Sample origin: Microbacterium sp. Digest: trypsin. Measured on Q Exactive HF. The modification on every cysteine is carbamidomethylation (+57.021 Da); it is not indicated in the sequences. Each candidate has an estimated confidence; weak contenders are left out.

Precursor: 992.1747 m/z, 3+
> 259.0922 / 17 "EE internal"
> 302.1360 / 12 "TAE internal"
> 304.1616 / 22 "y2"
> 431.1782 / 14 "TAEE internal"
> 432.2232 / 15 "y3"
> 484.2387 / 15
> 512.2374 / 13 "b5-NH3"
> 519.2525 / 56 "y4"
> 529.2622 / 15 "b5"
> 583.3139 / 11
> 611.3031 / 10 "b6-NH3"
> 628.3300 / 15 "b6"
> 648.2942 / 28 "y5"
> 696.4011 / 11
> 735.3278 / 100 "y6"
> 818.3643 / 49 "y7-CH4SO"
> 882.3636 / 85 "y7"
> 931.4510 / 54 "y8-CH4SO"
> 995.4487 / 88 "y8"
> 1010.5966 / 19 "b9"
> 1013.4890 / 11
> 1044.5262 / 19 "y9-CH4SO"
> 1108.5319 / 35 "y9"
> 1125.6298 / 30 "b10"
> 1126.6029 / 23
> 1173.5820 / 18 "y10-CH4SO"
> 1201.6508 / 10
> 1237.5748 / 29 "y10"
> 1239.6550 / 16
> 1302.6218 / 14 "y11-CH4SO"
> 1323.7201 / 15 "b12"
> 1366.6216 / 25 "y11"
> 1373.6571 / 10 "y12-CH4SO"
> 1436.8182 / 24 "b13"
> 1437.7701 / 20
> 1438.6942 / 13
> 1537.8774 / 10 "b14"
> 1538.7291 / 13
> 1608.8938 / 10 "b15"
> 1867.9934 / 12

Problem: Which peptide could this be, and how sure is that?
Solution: VSLDNVLLRDPTLTAEEILM[Oxidation]SESQER
Confidence: 99%

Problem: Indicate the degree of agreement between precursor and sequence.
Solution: From the calculated m/z, 992.1728, an error of +1.9 ppm follows.

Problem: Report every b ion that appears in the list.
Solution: b5, b6, b9, b10, b12, b13, b14 and b15.

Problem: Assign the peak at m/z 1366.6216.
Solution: The identity of the m/z 1366.6216 peak is y11: the last 11 residues (EEILMSESQER), charge 1+.

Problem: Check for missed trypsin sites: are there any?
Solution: Cleavage was missed after R9, for a total of 1.